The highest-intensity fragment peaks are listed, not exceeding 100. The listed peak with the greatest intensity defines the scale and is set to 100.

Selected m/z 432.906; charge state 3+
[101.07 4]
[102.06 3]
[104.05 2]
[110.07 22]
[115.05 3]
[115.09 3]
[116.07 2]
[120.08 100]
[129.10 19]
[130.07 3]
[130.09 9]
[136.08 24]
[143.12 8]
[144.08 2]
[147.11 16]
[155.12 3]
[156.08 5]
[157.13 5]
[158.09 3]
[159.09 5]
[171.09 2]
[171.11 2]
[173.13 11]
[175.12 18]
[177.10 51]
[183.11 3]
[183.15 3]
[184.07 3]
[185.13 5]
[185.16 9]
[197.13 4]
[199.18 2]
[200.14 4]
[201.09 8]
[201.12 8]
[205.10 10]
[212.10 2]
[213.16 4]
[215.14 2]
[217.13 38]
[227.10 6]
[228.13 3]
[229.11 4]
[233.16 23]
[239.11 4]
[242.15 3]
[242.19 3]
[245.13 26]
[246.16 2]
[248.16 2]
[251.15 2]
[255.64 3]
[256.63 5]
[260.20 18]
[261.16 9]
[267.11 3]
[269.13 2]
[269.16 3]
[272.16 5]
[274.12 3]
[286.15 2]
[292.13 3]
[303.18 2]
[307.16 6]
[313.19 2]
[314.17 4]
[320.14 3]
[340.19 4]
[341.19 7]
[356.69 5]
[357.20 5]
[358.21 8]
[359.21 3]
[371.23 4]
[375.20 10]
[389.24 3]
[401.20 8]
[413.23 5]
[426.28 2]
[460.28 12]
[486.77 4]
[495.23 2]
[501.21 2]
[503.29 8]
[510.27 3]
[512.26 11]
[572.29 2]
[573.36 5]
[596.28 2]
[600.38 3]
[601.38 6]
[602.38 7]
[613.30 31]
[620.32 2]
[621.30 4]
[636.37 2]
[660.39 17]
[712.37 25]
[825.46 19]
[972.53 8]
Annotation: none
Proposed sequence: no reliable match
Measured neutral mass: 1295.696 Da

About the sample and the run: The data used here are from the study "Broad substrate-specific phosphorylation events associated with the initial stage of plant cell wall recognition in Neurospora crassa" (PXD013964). The sample derives from Neurospora crassa. Experimental condition: strain: FGSC 2489; genotype: wild type; medium: Vogel's salts, pre-grown on 2% sucrose; treatment: glucomannodextrins; dose: 2 mM; time: 2 minute. Peptides were produced with trypsin as the protease. Instrument for these spectra: Q Exactive.